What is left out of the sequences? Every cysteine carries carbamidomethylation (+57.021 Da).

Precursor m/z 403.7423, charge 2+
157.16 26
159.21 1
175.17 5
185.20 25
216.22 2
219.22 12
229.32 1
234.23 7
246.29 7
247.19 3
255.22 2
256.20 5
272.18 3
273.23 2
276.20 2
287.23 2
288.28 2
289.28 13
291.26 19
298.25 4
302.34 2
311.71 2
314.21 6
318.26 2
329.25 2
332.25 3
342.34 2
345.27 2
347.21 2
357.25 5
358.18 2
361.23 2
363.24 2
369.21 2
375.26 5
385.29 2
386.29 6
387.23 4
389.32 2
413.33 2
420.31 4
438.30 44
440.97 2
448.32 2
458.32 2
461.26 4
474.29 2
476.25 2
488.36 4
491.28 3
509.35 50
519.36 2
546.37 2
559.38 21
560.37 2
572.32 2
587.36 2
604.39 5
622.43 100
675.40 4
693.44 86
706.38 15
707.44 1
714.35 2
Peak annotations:
ion	m/z
a2	157.16
b2	185.20
y2-H2O	216.22
y2	234.23
y3	291.26
b3	298.25
y4-H2O	420.31
y4	438.30
a5	488.36
y5-H2O	491.28
y5	509.35
y6-H2O	604.39
y6	622.43
y7-H2O	675.40
y7	693.44
ID: LALAFGSK 0.99
Modified residues: none; Chemical formula: C38H63N9O10; Calculated mass: 805.4698 Da; Mass error: +0.3 ppm; Explained intensity: 68%; Observed mass: 805.470 Da; Order taken from the database: S7-K8

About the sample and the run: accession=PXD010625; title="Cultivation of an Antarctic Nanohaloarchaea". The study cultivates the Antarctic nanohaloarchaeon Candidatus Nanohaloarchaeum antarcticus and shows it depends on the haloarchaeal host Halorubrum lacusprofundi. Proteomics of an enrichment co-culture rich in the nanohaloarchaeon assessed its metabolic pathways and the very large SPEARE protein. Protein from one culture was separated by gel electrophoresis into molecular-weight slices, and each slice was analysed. Protease used: trypsin. MS/MS acquired on Orbitrap Fusion Lumos. Fragment m/z values are accurate only to about 0.5.